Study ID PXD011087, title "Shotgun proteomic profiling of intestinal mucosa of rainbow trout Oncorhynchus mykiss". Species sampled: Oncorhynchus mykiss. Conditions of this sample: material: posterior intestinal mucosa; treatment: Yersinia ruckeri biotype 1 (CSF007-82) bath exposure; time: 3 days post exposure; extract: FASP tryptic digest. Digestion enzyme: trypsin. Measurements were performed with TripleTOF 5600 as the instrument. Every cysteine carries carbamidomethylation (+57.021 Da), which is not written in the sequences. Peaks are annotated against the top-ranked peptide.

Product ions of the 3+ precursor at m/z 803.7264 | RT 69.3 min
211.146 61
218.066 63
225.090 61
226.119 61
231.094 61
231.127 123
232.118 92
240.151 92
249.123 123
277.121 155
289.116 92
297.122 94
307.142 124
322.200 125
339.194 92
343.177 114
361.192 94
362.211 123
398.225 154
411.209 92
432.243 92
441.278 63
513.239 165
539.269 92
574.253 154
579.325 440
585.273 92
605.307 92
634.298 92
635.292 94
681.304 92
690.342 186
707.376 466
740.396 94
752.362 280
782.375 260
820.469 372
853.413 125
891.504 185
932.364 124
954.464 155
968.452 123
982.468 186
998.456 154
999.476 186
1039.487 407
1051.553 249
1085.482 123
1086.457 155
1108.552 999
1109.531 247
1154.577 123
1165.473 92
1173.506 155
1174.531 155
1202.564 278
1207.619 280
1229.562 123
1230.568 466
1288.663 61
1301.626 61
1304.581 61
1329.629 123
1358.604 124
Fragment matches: 579.325: y5, 707.376: y6 +Q, 820.469: y7 +L, 891.504: y8 +A, 1051.553: y9 +C, 1108.552: y10 +G, 1207.619: y11 +V, 398.225: b3 +FLH, 513.239: b4 +D, 752.362: b7 +PAA, 853.413: b8 +T, 982.468: b9 +E, 1039.487: b10 +G, 1202.564: b11 +Y, 1301.626: b12 +V, 1109.531: b21-NH3++, 954.464: a9
Best match: FLHDPAATEGYVGCALQGTVFR - 99%
PTMs: only the fixed ones
Formula: C108H161N29O32S
Error: -0.4 ppm
Intensity explained: 47%
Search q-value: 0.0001
Precursor neutral mass: 2408.157 Da